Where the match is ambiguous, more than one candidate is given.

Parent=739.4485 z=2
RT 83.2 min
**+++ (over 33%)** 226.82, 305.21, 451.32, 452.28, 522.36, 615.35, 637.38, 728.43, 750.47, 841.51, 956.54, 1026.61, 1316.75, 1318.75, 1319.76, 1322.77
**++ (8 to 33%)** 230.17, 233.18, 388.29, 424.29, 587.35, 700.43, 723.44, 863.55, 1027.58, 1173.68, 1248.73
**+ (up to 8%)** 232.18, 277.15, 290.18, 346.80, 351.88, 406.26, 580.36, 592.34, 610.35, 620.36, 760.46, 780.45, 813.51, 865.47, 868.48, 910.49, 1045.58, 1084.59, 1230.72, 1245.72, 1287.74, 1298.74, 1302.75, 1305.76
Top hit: [TMTpro]-FYLLDAK[TMTpro]
Certainty: uncertain, 60%
Not ruled out: [TMTpro]-FYLIDAK[TMTpro] [outside chance, 35%]
The sequence fits with Ile and with Leu.
Measured neutral mass: 1476.882 Da
Peak identities for the leading candidate: 451.32 -> y1+, 522.36 -> y2+, 637.38 -> y3+, 750.47 -> y4+, 863.55 -> y5+, 1026.61 -> y6+, 452.28 -> b1+, 615.35 -> b2+, 728.43 -> b3+, 841.51 -> b4+, 956.54 -> b5+, 1027.58 -> b6+, 620.36 -> y3-NH3+, 424.29 -> a1+, 587.35 -> a2+, 700.43 -> a3+, 813.51 -> a4+, 277.15 -> int YL, 305.21 -> cleaved tag

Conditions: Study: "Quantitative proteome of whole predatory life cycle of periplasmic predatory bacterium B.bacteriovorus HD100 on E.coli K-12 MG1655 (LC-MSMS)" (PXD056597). Source species: Bdellovibrio bacteriovorus HD100. The sample: strain: HD100 and K-12 MG1655; material: cell pellet; genotype: wild type; medium: Ca/HEPES buffer. The proteins had been digested by trypsin. These spectra were measured on Orbitrap Fusion Lumos.